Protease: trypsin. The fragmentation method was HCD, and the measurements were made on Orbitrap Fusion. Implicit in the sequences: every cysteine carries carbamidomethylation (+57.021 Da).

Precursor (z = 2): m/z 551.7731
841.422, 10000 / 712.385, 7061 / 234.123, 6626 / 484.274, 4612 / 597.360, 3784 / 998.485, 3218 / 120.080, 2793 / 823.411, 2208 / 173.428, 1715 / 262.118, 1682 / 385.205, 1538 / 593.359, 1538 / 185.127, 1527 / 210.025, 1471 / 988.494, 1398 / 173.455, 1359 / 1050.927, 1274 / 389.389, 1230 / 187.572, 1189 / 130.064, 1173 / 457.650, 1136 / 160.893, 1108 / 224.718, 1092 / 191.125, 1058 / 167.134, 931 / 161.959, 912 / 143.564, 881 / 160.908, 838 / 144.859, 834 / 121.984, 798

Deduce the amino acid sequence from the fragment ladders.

Precursor record: m/z 551.7731 | charge 2+ | neutral mass 1101.532 Da.

The y series goes from the C-terminus, and its starting value is water plus a proton (19.018):
y1 185.127: +166.109 = R(+10.01)
y3 385.205: +200.078 = a mass that would fit A + E
y4 484.274: +99.069 = V
y5 597.360: +113.086 = L/I
y6 712.385: +115.025 = D
y7 841.422: +129.037 = E
y8 988.494: +147.072 = F
Intact peptide (MH+) less the final y ion: 114.04 = N

These singly charged ions give only part of the sequence: NFEDLV[200.078]R[+10.0083]. Mass does not tell L from I, so L stands for either.

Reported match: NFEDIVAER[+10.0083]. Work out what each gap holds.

200.078: AE, 200.080 by calculation
Calculated mass 1101.533 Da; observed 1101.532 Da.

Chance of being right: 99%
Peak labels: 120.080 -> imm(F) | 185.127 -> y1 | 234.123 -> a2 | 262.118 -> b2 | 385.205 -> y3 | 484.274 -> y4 | 597.360 -> y5 | 712.385 -> y6 | 823.411 -> y7-18 | 841.422 -> y7 | 988.494 -> y8